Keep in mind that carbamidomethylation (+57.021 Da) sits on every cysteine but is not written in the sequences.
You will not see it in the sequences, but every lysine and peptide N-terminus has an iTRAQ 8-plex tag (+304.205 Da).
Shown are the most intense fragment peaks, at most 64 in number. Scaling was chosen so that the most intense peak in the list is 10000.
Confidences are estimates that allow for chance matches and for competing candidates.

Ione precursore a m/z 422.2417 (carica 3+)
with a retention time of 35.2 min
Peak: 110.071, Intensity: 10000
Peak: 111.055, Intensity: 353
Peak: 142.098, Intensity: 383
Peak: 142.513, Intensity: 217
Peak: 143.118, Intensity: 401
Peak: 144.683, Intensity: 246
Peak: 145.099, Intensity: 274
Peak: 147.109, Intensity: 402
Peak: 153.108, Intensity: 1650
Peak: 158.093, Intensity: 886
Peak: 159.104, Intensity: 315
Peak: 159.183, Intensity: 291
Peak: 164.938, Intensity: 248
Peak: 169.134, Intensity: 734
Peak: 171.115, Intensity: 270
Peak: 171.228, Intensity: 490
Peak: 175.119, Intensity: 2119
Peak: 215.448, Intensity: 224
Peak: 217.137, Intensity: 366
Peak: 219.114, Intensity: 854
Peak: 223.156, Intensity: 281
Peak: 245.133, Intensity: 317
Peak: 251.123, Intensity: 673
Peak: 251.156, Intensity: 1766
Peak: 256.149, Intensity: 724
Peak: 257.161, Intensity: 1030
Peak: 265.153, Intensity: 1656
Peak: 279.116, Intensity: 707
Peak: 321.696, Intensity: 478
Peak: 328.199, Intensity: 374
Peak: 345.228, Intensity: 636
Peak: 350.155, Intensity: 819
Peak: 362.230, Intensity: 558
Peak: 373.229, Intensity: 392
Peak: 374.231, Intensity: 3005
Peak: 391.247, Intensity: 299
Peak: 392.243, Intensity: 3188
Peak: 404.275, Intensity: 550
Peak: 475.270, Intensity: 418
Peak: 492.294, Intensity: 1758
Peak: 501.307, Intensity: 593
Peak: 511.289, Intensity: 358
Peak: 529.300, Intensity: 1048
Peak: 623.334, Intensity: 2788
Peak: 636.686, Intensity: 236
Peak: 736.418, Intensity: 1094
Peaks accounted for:
175.12 y1 +R
345.23 y3 +AV
492.29 y4 +F
623.33 y5 +M
736.42 y6 +L
392.24 b1 +S
529.30 b2 +H
265.15 b2^2
321.70 b3^2 +L
158.09 y1-NH3
257.16 y2-NH3
328.20 y3-NH3
475.27 y4-NH3
511.29 b2-H2O
256.15 b2-H2O^2
501.31 a2
143.12 int AV-CO
171.12 int AV
217.14 int LM-CO
219.11 int FA
245.13 int LM
251.12 int MF-CO
279.12 int MF
350.16 int MFA
110.07 H immonium
Putative peptide: SHLMFAVR
Confidence: 99%
Other contenders: -
Modified residues: only the fixed ones
Elemental formula: C50[13C]7H93N16[15N]O13S
Mass error: -2.5 ppm
Intensity explained: 72%

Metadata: The sample was taken from Capra hircus. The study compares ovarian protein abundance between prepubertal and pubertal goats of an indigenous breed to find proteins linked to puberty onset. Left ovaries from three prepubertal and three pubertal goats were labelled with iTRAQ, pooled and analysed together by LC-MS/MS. Cleavage enzyme: trypsin. MS/MS acquired on Q Exactive HF.